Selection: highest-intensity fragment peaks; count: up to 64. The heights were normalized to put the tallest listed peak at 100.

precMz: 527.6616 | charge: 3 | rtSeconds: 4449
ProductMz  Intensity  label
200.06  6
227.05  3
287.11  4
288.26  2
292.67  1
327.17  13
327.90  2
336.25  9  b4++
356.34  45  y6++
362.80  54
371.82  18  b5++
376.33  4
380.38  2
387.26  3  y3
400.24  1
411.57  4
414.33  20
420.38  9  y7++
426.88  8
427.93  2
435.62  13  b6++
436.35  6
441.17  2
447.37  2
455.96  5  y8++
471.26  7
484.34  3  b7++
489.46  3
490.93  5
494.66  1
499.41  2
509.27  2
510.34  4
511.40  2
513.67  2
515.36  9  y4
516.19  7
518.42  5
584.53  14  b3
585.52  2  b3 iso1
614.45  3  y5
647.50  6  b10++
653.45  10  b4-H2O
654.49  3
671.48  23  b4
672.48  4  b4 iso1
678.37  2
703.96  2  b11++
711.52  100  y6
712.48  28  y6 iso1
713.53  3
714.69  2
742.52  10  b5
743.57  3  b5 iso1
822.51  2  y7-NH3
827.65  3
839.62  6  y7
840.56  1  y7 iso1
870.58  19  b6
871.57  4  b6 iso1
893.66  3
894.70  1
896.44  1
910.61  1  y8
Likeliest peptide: [+229.1629]-LQLSAQPVQVLR
Confidence: confident, 99%
PTMs: a TMT 6/10/11-plex tag on the N-terminus
Molecular formula: C68[13C]4H126N19[15N]O19
Calculated monoisotopic mass: 1579.9613 Da
Error: +1.1 ppm
Explained intensity: 65%
Bonds covered: 9 of 11
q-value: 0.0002
Measured neutral mass: 1579.963 Da
Order taken from the database: L1-L3

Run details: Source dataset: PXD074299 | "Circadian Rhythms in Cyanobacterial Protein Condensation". The sample originates from Synechococcus elongatus PCC 7942 = FACHB-805. Experimental condition: strain: PCC 7942; time: dusk; extract: insoluble pellet fraction. The proteins were cleaved with trypsin. Setup: Orbitrap Fusion Lumos, CID. Fragment tolerance: 0.5 m/z.